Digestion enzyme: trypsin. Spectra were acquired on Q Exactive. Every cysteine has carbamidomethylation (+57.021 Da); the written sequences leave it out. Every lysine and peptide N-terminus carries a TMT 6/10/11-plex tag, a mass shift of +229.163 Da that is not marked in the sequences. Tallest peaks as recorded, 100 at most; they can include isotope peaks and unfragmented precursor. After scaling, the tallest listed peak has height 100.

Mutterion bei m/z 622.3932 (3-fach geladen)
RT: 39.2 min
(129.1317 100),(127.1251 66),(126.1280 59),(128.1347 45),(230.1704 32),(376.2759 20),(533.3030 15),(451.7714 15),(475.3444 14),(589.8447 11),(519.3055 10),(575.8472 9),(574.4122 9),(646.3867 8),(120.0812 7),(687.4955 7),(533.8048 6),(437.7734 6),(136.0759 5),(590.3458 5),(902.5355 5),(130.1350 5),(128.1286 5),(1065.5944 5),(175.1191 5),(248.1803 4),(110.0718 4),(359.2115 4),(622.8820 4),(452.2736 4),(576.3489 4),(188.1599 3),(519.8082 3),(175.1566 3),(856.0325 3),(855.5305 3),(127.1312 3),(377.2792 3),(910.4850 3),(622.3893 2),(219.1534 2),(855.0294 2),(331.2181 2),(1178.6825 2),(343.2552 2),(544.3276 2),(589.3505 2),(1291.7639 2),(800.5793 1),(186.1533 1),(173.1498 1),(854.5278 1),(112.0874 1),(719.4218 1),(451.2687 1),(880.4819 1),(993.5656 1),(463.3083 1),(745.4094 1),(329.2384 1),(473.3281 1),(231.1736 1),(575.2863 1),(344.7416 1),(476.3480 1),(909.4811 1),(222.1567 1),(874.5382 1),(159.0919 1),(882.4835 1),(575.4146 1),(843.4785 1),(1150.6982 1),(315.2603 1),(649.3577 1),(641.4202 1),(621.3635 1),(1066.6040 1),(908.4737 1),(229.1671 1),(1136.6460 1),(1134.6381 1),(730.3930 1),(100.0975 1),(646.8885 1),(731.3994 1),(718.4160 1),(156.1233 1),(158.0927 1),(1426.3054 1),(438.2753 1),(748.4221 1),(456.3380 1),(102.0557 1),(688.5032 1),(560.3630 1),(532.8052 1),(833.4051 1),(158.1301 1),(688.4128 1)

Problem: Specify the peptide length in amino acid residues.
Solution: It has 10 residues.

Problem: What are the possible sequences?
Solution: EKGEYILVVK [secure, 99%]

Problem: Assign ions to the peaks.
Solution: 376.2759 [y1], 475.3444 [y2], 574.4122 [y3], 687.4955 [y4], 800.5793 [y5], 359.2115 [b1], 902.5355 [b4], 451.7714 [b4²⁺], 1065.5944 [b5], 533.3030 [b5²⁺], 1178.6825 [b6], 589.8447 [b6²⁺], 1291.7639 [b7], 646.3867 [b7²⁺], 331.2181 [a1], 874.5382 [a4], 544.3276 [internal KGE], 102.0557 [immonium E], 136.0759 [immonium Y], 230.1704 [whole tag], 126.1280 [reporter], 127.1251 [reporter], 127.1312 [reporter], 128.1286 [reporter], 128.1347 [reporter], 129.1317 [reporter], 130.1350 [reporter], 231.1736 [whole tag 13C], 377.2792 [y1 13C], 452.2736 [b4²⁺ 13C], 476.3480 [y2 13C], 533.8048 [b5²⁺ 13C], 575.4146 [y3 13C], 590.3458 [b6²⁺ 13C], 646.8885 [b7²⁺ 13C], 688.5032 [y4 13C], 1066.6040 [b5 13C]

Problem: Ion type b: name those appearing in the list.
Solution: b1, b4, b5, b6 and b7.